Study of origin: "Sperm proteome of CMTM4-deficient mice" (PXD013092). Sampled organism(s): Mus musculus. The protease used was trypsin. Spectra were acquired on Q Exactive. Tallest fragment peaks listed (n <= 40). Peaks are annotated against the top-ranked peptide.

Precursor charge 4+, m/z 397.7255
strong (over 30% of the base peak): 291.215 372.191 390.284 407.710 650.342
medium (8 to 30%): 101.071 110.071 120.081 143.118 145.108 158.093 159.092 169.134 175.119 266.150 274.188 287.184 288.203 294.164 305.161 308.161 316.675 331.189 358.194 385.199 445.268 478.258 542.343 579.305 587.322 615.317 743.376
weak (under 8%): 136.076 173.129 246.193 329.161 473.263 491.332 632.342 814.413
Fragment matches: y1 (291.215), y2 (390.284), y3 (491.332), b1 (331.189), b2 (478.258), b3 (615.317), b3^2 (308.161), b4 (743.376), b4^2 (372.191), b5 (814.413), b5^2 (407.710), y1-17 (274.188), a3 (587.322), imm(Q) (101.071), imm(H) (110.071), imm(F) (120.081), imm(W) (159.092), cleaved tag (145.108)
What it could be:
  [+144.1021]-WFHQAPVSTVK[+144.1021]: near certain
Mods: an iTRAQ 4-plex tag on the N-terminus and an iTRAQ 4-plex tag on K11; Chemical formula: C70[13C]6H114N18[15N]2O17; Precursor error: -5.3 ppm; Explained intensity: 58%; Bond coverage: 8 of 10; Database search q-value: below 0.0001; Protein: Epididymal secretory glutathione peroxidase (Gpx5, P21765); Location: 198-208; Organism: Mus musculus; Residues the ladder does not order: P6-S8